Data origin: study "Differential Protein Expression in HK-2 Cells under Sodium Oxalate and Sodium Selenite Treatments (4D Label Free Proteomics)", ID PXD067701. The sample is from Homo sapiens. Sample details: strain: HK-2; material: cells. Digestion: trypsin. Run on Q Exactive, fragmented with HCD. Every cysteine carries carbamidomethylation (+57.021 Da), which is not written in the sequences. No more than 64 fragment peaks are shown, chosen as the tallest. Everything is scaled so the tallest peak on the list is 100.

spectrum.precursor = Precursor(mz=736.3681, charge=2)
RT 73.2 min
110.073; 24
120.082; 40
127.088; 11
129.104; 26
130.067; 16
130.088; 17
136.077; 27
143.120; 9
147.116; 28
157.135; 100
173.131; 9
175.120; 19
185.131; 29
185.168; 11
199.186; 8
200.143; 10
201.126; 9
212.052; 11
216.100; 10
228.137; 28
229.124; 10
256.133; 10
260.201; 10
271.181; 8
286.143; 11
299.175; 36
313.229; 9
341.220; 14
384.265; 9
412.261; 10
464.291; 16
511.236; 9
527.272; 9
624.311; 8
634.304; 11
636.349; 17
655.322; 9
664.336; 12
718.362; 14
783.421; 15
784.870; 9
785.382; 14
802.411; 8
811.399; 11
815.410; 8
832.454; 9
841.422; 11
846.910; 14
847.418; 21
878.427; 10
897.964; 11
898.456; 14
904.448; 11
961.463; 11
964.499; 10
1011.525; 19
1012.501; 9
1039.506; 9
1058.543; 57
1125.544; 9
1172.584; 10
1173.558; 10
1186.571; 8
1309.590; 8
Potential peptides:
#1 DGIFDLFHSGHAR (highly likely)
Modifications: none
Theoretical neutral mass: 1470.7004 Da
Precursor error: +14.4 ppm
Intensity explained: 14%
Neutral mass: 1470.722 Da
Termini: one end was not made by the enzyme
Order taken from the database: D1-I3, D5-L6, S9-A12
Ions assigned:
H immonium: 110.073
F immonium: 120.082
y1: 175.120
b3: 286.143
y5: 527.272
y6: 664.336
y7: 811.399
y9: 1039.506
y10: 1186.571